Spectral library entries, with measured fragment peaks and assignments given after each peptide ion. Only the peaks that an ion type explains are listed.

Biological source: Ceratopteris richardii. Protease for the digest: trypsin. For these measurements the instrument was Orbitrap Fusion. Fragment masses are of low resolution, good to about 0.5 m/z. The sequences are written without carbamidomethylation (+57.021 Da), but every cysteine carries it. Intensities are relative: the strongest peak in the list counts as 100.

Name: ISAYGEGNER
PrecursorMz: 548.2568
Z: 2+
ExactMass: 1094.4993
moz: [254.09, 272.08, 407.10, 412.74, 434.81, 448.10, 475.11, 491.81, 538.84, 604.12, 661.07, 662.06, 824.12, 825.07, 895.05, 896.22, 982.30, 983.21]
RelativeIntensity: [20, 17, 29, 20, 18, 26, 27, 40, 82, 14, 100, 25, 56, 26, 69, 41, 40, 25]
ion: ["b3-18", "b3", "a4", "y7^2", "b4", "y8^2", "y4", "y9^2 or b5", "precursor-18^2", "y5", "y6", "y6 M+1", "y7", "y7 M+1", "y8", "y8 M+1", "y9", "y9 M+1"]
Reliability: 99%